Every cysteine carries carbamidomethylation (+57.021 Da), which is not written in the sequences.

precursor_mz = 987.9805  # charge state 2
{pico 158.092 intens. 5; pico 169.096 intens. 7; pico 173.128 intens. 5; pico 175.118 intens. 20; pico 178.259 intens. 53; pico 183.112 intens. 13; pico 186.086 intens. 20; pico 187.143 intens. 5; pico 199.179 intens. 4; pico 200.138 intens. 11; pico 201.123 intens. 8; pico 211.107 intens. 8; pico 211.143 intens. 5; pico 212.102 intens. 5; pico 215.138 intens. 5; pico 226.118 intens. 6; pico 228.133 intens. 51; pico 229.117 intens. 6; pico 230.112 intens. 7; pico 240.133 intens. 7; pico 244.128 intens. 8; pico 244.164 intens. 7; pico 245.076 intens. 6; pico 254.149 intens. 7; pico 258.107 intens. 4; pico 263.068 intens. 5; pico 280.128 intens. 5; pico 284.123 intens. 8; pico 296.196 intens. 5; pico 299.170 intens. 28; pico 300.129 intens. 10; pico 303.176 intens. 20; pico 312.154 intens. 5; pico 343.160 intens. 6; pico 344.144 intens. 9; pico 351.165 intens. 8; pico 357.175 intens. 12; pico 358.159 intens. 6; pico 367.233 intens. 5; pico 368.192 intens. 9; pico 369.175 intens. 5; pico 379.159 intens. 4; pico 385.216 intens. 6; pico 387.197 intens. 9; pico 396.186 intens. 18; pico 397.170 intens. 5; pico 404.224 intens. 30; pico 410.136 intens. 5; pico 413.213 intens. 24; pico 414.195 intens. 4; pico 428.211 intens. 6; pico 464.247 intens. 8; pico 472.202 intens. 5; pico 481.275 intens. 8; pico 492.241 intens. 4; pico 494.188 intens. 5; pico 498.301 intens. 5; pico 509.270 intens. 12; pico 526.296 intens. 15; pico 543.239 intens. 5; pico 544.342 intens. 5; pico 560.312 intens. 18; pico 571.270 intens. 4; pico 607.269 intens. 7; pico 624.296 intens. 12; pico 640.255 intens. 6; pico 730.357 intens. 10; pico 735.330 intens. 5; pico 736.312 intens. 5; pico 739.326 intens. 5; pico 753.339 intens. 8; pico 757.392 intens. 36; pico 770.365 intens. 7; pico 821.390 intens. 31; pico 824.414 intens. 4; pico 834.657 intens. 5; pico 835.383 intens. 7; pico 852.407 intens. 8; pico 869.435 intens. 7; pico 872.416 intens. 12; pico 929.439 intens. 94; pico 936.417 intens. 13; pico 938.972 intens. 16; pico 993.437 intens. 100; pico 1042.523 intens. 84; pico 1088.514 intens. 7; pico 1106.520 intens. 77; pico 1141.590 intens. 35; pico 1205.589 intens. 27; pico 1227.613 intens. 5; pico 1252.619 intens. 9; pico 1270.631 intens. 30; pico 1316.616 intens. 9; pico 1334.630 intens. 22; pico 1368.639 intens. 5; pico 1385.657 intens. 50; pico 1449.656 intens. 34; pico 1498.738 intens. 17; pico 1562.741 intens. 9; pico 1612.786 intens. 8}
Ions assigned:
175.118: y1 +R
303.176: y3 +GA
404.224: y4 +T
560.312: y6 +GV
821.390: y8 +NM[+15.9949]
936.417: y9 +D
993.437: y10 +G
1106.520: y11 +L
1205.589: y12 +V
1334.630: y13 +E
1449.656: y14 +D
1562.741: y15 +L
228.133: b2 +LN
299.170: b3 +A
413.213: b4 +N
526.296: b5 +L
770.365: b7 +DE
869.435: b8 +V
158.092: y1-NH3
387.197: y4-NH3
757.392: y8-CH4SO
872.416: y9-CH4SO
929.439: y10-CH4SO
1042.523: y11-CH4SO
1088.514: y11-H2O
1141.590: y12-CH4SO
1270.631: y13-CH4SO
1316.616: y13-H2O
1385.657: y14-CH4SO
1498.738: y15-CH4SO
1612.786: y16-CH4SO
211.107: b2-NH3
396.186: b4-NH3
509.270: b5-NH3
624.296: b6-NH3
753.339: b7-NH3
852.407: b8-NH3
200.138: a2
385.216: a4
498.301: a5
173.128: internal VT-CO
183.112: internal VT-H2O
186.086: internal NA
201.123: internal VT
212.102: internal TGA-H2O
229.117: internal LD
230.112: internal TGA
245.076: internal DE
300.129: internal NAN
343.160: internal NLD
344.144: internal DEV
358.159: internal LDE
414.195: internal ANLD
472.202: internal NLDE
Suggested sequence: LNANLDEVLGDNM[+15.9949]GVTGAR 0.99
PTMs: oxidation on M13
Chemical formula: C80H135N25O31S
Theoretical neutral mass: 1973.9477 Da
Mass error: -0.6 ppm
Intensity explained: 77%
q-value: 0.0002
Measured neutral mass: 1973.946 Da
Stretches of unproven order: L1-N2, N12-M13, G14-V15, G17-A18

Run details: Proteolysis was carried out with trypsin. Instrument: Orbitrap Fusion Lumos (fragmentation by HCD).